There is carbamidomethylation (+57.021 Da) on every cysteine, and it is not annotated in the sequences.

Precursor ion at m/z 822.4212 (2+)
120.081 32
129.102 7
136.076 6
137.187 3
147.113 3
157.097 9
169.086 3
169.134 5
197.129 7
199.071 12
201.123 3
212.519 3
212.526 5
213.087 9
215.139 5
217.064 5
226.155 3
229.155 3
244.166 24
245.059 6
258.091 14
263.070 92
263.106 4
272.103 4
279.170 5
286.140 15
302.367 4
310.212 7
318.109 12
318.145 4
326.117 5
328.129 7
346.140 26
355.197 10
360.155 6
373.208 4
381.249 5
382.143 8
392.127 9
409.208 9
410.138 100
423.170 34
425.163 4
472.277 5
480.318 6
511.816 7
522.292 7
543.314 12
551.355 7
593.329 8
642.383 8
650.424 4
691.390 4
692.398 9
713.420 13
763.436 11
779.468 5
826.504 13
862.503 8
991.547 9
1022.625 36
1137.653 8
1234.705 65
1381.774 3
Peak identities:
mz,ion
147.11,y1
244.17,y2
373.21,y3
472.28,y4
543.31,y5
642.38,y6
713.42,y7
826.50,y8
1022.63,y10
511.82,y10^2+
1137.65,y11
1234.71,y12
1381.77,y13
691.39,y13^2+
263.07,b2
410.14,b3
129.10,y1-H2O
226.16,y2-H2O
355.20,y3-H2O
199.07,b2-CH4SO
245.06,b2-H2O
346.14,b3-CH4SO
392.13,b3-H2O
382.14,a3
169.13,internal PV-CO
197.13,internal PV
213.09,internal PD
310.21,internal PVI
360.16,internal DFP
381.25,internal PVIA
409.21,internal PDPV
480.32,internal PVIAV
522.29,internal PDPVI
551.36,internal PVIAVA
593.33,internal PDPVIA
120.08,immonium F
What it could be:
#1 M(+15.99)DFPDPVIAVAVEPK, probability 0.99
Chemical formula: C75H118N16O23S
Theoretical neutral mass: 1642.8276 Da
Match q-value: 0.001
Source protein: Elongation factor G (fusA, Q5ZYP6)
Position in protein: 405-419
Organism: Legionella pneumophila
Observed mass: 1642.828 Da
Residues the ladder does not order: M1-D2, P6-V7

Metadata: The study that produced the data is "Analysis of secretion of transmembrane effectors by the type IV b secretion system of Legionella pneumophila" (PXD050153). Sample from Legionella pneumophila. Proteins were cut into peptides with trypsin. Instrument and fragmentation method: Q Exactive, HCD.